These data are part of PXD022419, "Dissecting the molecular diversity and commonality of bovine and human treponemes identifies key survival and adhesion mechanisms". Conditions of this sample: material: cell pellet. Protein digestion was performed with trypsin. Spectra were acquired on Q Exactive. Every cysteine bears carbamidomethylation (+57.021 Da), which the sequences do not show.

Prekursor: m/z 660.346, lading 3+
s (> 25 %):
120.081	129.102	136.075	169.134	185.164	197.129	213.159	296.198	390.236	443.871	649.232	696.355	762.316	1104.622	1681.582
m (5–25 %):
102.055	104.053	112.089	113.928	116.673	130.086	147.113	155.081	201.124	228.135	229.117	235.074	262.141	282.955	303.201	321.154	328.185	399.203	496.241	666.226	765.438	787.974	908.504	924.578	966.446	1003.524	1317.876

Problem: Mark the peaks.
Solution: 147.113 (y1 +K), 262.141 (y2 +D), 496.241 (y4 +YA), 696.355 (y6 +TV), 908.504 (y8 +VI), 1104.622 (y10 +PV), 235.074 (b2 +SM(ox)), 649.232 (b6), 762.316 (b7 +I), 129.102 (y1-H2O), 130.086 (y1-NH3), 296.198 (internal-PVV), 399.203 (internal-PGMI), 102.055 (immonium E), 104.053 (immonium M), 136.075 (immonium Y)

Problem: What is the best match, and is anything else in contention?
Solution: SM(ox)EPGMIIPVVITVYADK
Confidence: 90%
Also possible: SMEPGM(ox)IIPVVITVYADK, 5%
Too few site-determining ions to place the modification firmly.

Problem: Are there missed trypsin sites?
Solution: No site was missed.

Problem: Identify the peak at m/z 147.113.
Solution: The peak at m/z 147.113 is assigned to y1, which represents the last residue (K), charge 1+.